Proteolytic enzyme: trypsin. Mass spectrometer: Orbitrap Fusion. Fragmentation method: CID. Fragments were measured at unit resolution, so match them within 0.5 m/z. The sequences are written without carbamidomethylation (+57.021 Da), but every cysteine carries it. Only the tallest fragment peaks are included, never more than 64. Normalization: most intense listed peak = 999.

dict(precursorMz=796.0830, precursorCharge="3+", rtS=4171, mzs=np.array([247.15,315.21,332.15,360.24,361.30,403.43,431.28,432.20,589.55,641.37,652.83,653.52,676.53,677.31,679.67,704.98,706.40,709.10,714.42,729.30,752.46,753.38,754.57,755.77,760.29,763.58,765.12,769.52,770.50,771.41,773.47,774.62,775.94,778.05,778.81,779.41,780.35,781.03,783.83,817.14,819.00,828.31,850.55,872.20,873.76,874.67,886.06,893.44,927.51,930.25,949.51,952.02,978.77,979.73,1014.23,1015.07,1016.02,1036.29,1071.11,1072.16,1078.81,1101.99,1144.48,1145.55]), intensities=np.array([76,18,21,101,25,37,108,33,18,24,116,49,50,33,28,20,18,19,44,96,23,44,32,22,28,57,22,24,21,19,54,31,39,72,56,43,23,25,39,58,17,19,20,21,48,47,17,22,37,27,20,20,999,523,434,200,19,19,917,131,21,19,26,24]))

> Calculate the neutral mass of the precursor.
With 1.00728 as the proton mass, (m/z − 1.00728) × 3 = 2385.227 Da.

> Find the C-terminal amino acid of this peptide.
That is arginine (R).

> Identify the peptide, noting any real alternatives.
VFIAPLLSESTASENHESIWR
Conf.: 0.99
Close rivals: none found

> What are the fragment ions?
773.47 is y13++, 817.14 is y14++ +S, 930.25 is y16++ +LL, 978.77 is y17++ +P, 652.83 is y17+++, 1014.23 is y18++ +A, 247.15 is b2 +VF, 360.24 is b3 +I, 431.28 is b4 +A, 641.37 is b6 +PL, 332.15 is a3, 432.20 is b4 isotope

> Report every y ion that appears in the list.
y13, y14, y16, y17 and y18.

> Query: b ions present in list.
b2, b3, b4 and b6.

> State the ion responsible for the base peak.
m/z 978.77 represents y17++, namely the last 17 residues (PLLSESTASENHESIWR), charge 2+.

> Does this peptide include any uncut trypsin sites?
Count: 0.